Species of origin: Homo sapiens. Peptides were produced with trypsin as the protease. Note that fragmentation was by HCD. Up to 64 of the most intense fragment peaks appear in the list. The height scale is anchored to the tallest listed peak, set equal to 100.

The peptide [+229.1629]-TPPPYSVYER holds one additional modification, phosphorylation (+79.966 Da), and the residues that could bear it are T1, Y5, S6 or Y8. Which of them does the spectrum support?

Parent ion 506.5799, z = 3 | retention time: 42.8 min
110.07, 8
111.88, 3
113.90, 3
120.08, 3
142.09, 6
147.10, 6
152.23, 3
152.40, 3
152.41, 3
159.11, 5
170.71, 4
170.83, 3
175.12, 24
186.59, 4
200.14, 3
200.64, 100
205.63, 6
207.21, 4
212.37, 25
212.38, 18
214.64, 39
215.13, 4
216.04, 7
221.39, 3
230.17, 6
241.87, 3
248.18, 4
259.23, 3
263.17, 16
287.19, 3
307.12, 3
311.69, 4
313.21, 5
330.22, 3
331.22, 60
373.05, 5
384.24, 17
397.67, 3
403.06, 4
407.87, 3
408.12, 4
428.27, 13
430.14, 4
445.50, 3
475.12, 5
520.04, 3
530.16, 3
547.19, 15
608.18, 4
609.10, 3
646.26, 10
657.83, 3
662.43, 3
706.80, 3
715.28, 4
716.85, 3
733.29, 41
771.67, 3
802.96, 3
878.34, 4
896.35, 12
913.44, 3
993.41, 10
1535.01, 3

The peptide is [+229.1629]-TPPPYSVY[+79.9663]ER; the site is Y8. For y3+ at 547.19 and y4+ at 646.26, Y8 gives a match and placement on S6 gives none. For y3+ at 547.19, y4+ at 646.26 and y5+ at 733.29, Y8 gives a match and placement on Y5 gives none. Placement on Y8 fits b1+ at 331.22, y3+ at 547.19 and y5+ at 733.29; placement on T1 does not.

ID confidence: 0.99
Labelled peaks: b1+ at 331.22; y5+ at 733.29; y1+ at 175.12; y3+ at 547.19; b2+ at 428.27; y6+ at 896.35; y4+ at 646.26; y7+ at 993.41; Imm-Y(ph) at 216.04; tag ion at 230.17; y6-H2O+ at 878.34; y5-H2O+ at 715.28; internal-SVY[+79.9663] at 430.14; y3-NH3+ at 530.16